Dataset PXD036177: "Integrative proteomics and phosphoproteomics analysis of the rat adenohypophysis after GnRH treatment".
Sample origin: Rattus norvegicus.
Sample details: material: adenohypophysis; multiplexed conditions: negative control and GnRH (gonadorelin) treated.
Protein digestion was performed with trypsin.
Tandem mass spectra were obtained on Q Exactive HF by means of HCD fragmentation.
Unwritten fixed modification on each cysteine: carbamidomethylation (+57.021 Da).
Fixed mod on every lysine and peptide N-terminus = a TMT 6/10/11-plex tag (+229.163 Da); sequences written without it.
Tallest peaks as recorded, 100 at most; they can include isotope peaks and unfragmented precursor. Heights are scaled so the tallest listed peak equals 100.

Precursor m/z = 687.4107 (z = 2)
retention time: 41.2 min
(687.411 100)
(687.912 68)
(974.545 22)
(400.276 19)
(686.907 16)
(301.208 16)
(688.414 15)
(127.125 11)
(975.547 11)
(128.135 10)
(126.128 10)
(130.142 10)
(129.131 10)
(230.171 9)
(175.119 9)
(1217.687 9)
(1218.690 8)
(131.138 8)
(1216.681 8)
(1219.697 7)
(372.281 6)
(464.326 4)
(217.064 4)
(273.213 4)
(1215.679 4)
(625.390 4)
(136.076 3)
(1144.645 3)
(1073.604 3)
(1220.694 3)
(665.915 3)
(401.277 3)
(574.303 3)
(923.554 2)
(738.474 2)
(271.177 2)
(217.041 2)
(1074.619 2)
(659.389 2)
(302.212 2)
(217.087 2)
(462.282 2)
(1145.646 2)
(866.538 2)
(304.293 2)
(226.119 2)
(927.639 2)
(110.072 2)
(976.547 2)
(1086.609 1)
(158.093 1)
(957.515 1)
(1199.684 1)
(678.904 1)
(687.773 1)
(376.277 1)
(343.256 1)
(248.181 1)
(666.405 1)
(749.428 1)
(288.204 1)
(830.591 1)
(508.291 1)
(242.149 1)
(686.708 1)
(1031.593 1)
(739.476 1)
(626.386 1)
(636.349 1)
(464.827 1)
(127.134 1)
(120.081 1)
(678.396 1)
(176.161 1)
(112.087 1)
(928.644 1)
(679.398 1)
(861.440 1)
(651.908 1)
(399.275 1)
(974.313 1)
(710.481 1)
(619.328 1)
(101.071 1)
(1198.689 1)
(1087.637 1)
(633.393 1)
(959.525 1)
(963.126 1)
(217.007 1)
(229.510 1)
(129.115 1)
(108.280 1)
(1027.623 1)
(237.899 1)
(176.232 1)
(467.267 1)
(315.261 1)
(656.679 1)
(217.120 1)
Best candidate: AVPQLQGYLR, probability 0.99
Modifications: only the fixed ones
Formula: C60[13C]4H105N16[15N]O16
Calculated monoisotopic mass: 1372.8030 Da
Error: +2.8 ppm
Share of listed intensity explained: 77%
Backbone bonds with an ion: 8 of 9
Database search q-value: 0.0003
Measured neutral mass: 1372.807 Da
Fragment ions: imm. Q (101.071); imm. R-NH3 (112.087); tag reporter (126.128); tag reporter (127.125); tag reporter (127.134); tag reporter (128.135); imm. R (129.115); tag reporter (129.131); tag reporter (130.142); tag reporter (131.138); imm. Y (136.076); y1-NH3 (158.093); y1 (175.119); PQ internal (226.119); tag ion (230.171); QL internal (242.149); y2-NH3 (271.177); a1 (273.213); y2 (288.204); b1 (301.208); b1 isotope (302.212); a2 (372.281); b2 (400.276); b2 isotope (401.277); y4 (508.291); y5-NH3 (619.328); b4 (625.390); y5 (636.349); precursor-NH3++ (678.904); precursor++ (687.411); precursor++ isotope (687.912); precursor++ 2nd isotope (688.414); a5 (710.481); b5 (738.474); b5 isotope (739.476); y6 (749.428); b6 (866.538); b7 (923.554); y8-NH3 (957.515); y8 (974.545); y8 isotope (975.547); y8 2nd isotope (976.547); y9 (1073.604); b8 (1086.609)